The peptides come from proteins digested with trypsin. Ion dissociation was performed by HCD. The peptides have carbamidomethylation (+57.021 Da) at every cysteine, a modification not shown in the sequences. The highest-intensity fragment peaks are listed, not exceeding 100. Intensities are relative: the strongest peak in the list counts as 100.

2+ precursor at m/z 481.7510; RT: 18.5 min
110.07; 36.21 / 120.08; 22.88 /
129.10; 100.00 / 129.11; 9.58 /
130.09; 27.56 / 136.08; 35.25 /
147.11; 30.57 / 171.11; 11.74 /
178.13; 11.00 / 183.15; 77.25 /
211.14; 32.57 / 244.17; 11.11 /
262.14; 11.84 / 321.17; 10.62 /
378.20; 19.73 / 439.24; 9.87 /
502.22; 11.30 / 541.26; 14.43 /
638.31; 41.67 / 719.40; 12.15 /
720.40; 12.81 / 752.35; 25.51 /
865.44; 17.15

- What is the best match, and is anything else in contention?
  PLNPYGSSK (99%)

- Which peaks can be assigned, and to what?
  y1-H2O = 129.10; y1-NH3 = 130.09; imm. Y = 136.08; y1 = 147.11; a2 = 183.15; b2 = 211.14; y3 = 321.17; y4 = 378.20; y5 = 541.26; y6 = 638.31; y7 = 752.35; y8 = 865.44

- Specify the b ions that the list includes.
  b2.

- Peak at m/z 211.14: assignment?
  The identity of the m/z 211.14 peak is b2: the first 2 residues (PL), charge 1+.

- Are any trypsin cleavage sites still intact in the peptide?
  No, none.